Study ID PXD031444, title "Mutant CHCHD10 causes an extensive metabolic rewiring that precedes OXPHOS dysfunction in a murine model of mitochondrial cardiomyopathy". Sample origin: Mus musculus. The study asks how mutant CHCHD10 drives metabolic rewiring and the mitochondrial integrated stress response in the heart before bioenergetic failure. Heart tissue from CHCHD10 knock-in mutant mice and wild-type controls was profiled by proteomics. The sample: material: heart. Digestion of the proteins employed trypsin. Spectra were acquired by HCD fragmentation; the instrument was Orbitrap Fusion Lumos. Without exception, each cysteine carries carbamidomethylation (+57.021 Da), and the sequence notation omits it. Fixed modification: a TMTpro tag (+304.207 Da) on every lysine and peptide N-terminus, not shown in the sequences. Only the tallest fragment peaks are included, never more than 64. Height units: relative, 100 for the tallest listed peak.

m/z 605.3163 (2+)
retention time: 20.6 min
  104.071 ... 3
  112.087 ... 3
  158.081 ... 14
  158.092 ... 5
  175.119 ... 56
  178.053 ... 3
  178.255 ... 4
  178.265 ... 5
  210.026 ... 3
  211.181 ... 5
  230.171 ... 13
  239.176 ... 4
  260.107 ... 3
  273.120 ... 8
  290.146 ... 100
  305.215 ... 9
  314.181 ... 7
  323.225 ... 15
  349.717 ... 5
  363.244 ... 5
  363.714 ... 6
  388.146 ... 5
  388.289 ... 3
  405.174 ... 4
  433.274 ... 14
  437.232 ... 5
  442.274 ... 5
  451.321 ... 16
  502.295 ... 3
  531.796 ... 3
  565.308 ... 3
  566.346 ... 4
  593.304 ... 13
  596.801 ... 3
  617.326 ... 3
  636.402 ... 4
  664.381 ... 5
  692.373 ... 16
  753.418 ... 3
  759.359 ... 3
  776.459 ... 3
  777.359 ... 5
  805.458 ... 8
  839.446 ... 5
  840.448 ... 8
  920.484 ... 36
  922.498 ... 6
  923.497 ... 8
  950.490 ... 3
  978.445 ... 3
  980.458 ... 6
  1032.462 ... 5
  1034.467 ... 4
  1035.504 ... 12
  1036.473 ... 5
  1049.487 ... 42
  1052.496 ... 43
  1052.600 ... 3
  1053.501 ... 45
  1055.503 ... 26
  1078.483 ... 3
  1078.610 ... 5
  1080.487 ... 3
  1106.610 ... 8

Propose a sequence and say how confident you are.
QCVIDDR
Confidence: confident

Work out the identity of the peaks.
175.119 [y1], 290.146 [y2], 405.174 [y3], 617.326 [y5], 777.359 [y6], 433.274 [b1], 593.304 [b2], 692.373 [b3], 805.458 [b4], 920.484 [b5], 1035.504 [b6], 158.092 [y1-NH3], 273.120 [y2-NH3], 388.146 [y3-NH3], 565.308 [a2], 664.381 [a3], 596.801 [prec-NH3 2+], 260.107 [internal-CV], 112.087 [Imm-R-NH3], 305.215 [cleaved tag]